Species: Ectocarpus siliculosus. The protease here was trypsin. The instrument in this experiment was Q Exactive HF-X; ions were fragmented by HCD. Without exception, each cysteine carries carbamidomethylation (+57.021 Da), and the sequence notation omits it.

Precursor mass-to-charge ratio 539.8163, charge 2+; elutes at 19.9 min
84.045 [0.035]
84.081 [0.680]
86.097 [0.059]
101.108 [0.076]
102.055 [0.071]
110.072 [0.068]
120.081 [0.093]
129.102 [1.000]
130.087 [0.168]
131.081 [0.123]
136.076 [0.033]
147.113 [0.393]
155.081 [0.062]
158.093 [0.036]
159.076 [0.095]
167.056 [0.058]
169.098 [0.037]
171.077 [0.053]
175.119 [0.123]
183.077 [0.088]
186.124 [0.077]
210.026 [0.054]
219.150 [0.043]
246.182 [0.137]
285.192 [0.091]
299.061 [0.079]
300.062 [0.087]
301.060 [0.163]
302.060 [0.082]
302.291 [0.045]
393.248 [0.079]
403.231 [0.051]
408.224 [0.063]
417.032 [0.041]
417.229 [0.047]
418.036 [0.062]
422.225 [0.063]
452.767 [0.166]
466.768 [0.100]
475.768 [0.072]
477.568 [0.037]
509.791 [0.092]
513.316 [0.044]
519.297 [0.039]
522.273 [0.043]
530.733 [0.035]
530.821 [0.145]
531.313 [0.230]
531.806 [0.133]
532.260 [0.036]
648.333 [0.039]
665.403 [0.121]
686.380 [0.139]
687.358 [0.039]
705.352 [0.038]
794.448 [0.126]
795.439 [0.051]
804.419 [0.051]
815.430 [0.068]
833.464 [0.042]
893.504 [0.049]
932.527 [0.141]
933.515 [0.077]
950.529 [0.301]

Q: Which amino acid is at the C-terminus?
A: Lysine [K].

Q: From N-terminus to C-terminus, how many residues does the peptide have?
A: It has 10 residues.

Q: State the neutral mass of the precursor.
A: 1077.618 Da, the result of (m/z minus 1.00728) times 2.

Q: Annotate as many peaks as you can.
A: 129.10: y1-H2O+ | 84.08: immonium K-NH3 | 147.11: y1+ | 950.53: y9+ | 531.31: p-NH3++ | 130.09: y1-NH3+ | 530.82: p-H2O++ | 932.53: b9+ | 686.38: b7+ | 246.18: y2+ | 794.45: y7+ | 665.40: y6+ | 466.77: b9++ | 120.08: immonium F | 285.19: b3+ | 393.25: y3+ | 933.52: y9-NH3+ | 186.12: b2+ | 101.11: a1+ | 475.77: y9++ | 102.06: immonium E | 815.43: b8-H2O+ | 408.22: b8-H2O++ | 893.50: y8+ | 417.23: b8++ | 833.46: b8+ | 169.10: b2-NH3+ | 84.05: immonium E-H2O

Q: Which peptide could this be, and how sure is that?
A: KGVESGKFVK (very strong)

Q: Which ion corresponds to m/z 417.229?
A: What appears at m/z 417.229 is b8++, namely the first 8 residues (KGVESGKF), charge 2+.

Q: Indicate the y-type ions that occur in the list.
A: y1, y2, y3, y6, y7, y8 and y9.